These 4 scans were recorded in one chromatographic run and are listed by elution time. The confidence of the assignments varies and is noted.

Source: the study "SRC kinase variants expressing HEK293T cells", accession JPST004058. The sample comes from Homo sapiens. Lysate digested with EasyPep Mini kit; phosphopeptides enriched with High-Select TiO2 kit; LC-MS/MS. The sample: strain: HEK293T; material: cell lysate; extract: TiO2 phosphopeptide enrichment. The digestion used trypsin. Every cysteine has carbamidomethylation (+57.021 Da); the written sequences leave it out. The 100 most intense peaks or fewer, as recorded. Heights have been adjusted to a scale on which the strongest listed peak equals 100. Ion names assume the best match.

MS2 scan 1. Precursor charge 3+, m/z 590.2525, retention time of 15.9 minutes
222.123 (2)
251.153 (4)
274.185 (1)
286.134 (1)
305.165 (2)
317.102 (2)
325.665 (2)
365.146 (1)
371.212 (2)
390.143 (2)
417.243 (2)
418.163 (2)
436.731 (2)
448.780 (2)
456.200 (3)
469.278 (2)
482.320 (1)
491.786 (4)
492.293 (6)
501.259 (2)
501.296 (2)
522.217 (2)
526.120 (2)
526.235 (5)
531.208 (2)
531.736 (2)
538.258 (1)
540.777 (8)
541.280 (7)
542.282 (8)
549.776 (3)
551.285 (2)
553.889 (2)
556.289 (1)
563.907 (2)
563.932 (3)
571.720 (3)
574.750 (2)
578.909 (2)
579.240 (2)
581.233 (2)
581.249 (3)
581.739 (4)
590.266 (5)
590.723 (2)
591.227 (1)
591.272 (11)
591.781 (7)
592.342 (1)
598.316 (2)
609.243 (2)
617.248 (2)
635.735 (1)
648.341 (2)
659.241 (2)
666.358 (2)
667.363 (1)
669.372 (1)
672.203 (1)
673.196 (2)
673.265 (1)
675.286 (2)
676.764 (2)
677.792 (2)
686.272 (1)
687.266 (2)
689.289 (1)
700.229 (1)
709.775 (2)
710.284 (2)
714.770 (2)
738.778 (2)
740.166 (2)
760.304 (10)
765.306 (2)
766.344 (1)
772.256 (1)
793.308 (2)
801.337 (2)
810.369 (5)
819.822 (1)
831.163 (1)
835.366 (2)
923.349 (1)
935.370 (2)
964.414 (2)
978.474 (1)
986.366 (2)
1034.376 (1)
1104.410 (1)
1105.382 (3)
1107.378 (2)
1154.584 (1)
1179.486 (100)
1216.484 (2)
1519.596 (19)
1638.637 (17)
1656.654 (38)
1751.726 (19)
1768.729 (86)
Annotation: -
Sequence: unidentified
Precursor neutral mass: 1767.736 Da

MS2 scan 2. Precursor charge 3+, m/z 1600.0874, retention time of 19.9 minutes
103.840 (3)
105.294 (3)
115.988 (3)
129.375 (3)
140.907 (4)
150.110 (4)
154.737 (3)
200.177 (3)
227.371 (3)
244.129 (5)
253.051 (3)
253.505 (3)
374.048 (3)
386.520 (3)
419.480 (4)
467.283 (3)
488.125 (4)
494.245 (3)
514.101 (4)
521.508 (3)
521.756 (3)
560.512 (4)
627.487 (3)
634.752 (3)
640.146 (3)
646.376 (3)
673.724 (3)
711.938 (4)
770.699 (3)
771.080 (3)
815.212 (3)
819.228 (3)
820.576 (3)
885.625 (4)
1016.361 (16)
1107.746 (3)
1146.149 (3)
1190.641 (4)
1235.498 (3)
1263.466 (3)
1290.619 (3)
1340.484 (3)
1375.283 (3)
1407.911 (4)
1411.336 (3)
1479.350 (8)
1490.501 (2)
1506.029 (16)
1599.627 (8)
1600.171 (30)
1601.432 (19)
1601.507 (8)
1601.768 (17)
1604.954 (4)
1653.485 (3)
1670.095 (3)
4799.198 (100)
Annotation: -
Sequence: unidentified
Precursor neutral mass: 4797.240 Da

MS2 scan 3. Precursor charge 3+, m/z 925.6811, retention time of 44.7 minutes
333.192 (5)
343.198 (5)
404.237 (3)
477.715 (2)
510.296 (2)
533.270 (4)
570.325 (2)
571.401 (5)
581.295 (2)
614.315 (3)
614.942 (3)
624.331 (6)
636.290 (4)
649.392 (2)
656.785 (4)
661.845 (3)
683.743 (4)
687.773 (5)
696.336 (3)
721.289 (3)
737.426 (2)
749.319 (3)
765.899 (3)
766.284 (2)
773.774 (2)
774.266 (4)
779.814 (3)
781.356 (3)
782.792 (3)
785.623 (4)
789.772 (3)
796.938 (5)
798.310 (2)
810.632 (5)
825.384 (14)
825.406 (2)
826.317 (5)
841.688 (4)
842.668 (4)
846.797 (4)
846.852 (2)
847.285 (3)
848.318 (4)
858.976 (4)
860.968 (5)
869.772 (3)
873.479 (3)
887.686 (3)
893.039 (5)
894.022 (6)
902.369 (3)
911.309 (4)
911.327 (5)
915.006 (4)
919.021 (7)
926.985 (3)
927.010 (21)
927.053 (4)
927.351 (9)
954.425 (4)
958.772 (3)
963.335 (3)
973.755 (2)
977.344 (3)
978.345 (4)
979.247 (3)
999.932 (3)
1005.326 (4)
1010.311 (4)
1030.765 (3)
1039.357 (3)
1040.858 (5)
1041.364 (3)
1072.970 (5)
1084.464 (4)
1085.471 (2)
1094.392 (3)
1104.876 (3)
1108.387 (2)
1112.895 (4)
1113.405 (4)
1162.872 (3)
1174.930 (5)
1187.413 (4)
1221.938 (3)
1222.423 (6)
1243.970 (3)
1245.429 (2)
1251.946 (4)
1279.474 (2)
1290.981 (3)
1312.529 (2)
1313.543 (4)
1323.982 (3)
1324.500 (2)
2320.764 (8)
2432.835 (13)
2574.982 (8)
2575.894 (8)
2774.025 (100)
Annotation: -
Sequence: no reliable match
Precursor neutral mass: 2774.021 Da

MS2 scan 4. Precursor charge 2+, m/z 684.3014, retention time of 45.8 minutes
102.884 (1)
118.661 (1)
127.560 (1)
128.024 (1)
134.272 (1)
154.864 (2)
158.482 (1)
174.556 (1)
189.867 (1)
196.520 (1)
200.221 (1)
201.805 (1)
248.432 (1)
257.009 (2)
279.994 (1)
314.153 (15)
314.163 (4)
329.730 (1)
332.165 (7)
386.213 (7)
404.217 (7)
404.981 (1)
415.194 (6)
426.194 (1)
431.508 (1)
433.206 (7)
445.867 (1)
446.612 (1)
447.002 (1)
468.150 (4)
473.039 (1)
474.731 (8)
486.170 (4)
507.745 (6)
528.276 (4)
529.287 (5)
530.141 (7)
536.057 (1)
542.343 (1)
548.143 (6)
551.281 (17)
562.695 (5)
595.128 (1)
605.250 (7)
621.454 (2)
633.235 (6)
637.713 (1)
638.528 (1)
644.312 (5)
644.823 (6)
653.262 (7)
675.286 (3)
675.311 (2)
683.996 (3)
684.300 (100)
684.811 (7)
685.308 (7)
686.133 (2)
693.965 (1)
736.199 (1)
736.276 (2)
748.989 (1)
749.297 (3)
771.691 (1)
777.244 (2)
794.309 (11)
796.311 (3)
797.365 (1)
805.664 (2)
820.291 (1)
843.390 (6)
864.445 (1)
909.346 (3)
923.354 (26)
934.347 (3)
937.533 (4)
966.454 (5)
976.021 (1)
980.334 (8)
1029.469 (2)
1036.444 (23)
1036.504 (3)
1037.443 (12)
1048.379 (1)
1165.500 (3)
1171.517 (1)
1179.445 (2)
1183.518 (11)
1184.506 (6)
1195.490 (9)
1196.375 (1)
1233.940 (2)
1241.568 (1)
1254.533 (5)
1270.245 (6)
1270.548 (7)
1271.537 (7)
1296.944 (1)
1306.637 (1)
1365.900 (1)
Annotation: -
Sequence: not identified
Precursor neutral mass: 1366.588 Da